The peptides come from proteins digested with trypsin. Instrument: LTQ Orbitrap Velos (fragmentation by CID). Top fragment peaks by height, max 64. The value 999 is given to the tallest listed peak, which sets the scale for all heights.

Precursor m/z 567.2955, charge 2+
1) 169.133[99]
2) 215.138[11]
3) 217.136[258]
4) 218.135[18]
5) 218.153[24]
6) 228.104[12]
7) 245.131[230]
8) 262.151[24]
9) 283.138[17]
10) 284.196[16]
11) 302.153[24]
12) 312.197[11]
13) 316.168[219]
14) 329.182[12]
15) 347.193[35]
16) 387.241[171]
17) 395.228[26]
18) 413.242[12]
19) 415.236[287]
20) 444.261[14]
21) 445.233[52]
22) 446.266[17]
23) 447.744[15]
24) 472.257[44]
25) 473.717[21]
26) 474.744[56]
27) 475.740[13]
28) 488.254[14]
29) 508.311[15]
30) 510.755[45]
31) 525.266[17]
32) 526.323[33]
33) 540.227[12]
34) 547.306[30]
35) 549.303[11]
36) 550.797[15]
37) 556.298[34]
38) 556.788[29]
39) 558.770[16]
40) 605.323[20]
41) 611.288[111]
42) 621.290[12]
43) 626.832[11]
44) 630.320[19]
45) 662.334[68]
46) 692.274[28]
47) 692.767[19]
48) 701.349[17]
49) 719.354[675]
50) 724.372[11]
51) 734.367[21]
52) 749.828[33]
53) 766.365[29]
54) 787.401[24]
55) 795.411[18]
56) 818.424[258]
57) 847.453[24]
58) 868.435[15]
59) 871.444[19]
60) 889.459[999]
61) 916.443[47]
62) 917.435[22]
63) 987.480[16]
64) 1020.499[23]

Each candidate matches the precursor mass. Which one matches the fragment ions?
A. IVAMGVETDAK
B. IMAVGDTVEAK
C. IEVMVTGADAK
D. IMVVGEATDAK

Choose B, IMAVGDTVEAK.

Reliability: 99%
Ion assignments: a(2) at 217.14 | b(2) at 245.13 | internal-MAV at 302.15 | b(3) at 316.17 | y(3)-H2O at 329.18 | y(3) at 347.19 | a(4) at 387.24 | b(4) at 415.24 | a(5) at 444.26 | y(9)(2+) at 445.23 | b(5) at 472.26 | y(10)(2+) at 510.76 | y(5) at 547.31 | y(6) at 662.33 | y(7)-H2O at 701.35 | y(7) at 719.35 | b(8) at 787.40 | y(8) at 818.42 | y(9)-H2O at 871.44 | y(9) at 889.46 | b(9) at 916.44 | b(10) at 987.48 | y(10) at 1020.50